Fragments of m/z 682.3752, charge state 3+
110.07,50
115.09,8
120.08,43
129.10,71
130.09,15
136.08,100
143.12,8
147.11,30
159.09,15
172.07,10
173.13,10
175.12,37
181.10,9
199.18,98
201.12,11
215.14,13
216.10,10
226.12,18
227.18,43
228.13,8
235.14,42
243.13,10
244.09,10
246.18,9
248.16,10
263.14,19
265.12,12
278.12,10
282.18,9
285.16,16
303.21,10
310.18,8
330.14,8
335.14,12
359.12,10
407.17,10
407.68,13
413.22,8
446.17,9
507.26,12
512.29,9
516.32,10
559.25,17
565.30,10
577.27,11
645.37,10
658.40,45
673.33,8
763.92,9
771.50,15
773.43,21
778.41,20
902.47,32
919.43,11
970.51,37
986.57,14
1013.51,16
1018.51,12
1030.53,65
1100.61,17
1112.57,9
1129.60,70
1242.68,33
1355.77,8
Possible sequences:
- LLEYGNLLVQEQENVKR, firm, 99%
Modifications: none
Calculated mass: 2044.0953 Da
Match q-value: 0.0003
Marked peaks:
| m/z | ion |
|---|---|
| 136.08 | immonium Y |
| 199.18 | a2 |
| 1129.60 | y9 |
| 1030.53 | y8 |
| 227.18 | b2 |
| 175.12 | y1 |
| 1242.68 | y10 |
| 902.47 | y7 |
| 773.43 | y6 |
| 285.16 | int. GNL |
| 215.14 | int. LE-CO |
| 335.14 | int. YGN |
| 507.26 | y8-NH3²⁺ |
| 172.07 | int. GN |
| 645.37 | y5 |
| 244.09 | int. EN |
| 243.13 | int. LE |
| 216.10 | int. EN-CO |
| 303.21 | y2 |
| 565.30 | y9²⁺ |
| 516.32 | y4 |
| 1112.57 | y9-NH3 |
| 763.92 | y13²⁺ |
| 228.13 | int. NL |
| 1355.77 | y11 |

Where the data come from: Protein digestion was performed with trypsin. Fragmentation by HCD.